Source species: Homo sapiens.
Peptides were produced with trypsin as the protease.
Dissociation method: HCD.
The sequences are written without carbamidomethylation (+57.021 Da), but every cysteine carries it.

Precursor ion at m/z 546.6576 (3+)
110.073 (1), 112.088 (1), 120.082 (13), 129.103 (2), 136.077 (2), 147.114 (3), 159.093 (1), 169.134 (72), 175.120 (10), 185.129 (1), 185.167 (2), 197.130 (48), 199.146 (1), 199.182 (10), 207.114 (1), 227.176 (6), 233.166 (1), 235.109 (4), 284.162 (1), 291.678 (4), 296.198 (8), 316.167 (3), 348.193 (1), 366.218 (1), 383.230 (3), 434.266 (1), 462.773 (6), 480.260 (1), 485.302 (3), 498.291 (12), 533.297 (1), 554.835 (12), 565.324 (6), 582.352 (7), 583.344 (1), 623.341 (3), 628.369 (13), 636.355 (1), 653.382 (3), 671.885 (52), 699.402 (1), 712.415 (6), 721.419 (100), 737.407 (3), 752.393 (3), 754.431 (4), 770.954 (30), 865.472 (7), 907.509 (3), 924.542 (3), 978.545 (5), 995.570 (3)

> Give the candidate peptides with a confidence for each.
PVVSFIAGLTAPPGRR (very high)

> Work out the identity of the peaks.
175.12 is y1, 485.30 is y4, 582.35 is y5, 291.68 is y5 2+, 653.38 is y6, 754.43 is y7, 434.27 is y8 2+, 924.54 is y9, 462.77 is y9 2+, 995.57 is y10, 498.29 is y10 2+, 554.84 is y11 2+, 628.37 is y12 2+, 671.89 is y13 2+, 721.42 is y14 2+, 770.95 is y15 2+, 197.13 is b2, 296.20 is b3, 383.23 is b4, 565.32 is y5-NH3, 636.36 is y6-NH3, 737.41 is y7-NH3, 907.51 is y9-NH3, 978.55 is y10-NH3, 712.42 is y14-H2O 2+, 169.13 is a2, 185.13 is internal IA, 199.15 is internal VV, 207.11 is internal SF-CO, 235.11 is internal SF, 348.19 is internal SFI, 112.09 is immonium R-NH3, 120.08 is immonium F